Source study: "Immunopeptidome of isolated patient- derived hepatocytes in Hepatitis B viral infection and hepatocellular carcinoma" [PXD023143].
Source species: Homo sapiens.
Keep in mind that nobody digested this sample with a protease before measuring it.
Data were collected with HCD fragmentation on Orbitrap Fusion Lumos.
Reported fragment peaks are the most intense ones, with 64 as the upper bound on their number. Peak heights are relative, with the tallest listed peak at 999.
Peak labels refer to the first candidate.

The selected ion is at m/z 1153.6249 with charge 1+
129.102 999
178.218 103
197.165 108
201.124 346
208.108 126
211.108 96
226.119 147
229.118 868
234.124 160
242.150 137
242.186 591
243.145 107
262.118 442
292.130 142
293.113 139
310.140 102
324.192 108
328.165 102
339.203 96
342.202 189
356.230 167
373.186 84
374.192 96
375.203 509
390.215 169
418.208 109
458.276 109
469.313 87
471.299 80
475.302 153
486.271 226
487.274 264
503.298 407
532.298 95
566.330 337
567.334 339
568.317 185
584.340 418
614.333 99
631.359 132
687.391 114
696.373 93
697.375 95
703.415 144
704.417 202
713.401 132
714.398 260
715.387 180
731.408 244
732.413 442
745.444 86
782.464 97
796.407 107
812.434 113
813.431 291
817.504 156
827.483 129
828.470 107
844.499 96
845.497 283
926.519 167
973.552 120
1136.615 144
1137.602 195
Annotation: 310.140 (y2 +QY); 812.434 (y6); 229.118 (b2 +EV); 342.202 (b3 +I); 584.340 (b5 +KN); 731.408 (b6 +F); 844.499 (b7 +I); 292.130 (y2-18); 566.330 (b5-18); 713.401 (b6-18); 201.124 (a2); 703.415 (a6); 356.230 (int(IKN)); 375.203 (int(NFI)); 390.215 (int(KNF)); 503.298 (int(IKNF))
Proposed peptide: EVIKNFIQY (prob. 0.99)
Modifications: none
Chemical formula: C55H84N12O15
Calculated monoisotopic mass: 1152.6179 Da
Error: -0.2 ppm
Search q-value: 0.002
Source protein: Eukaryotic translation initiation factor 3 subunit L (EIF3L, Q9Y262)
Location: 50-58
Observed mass: 1152.618 Da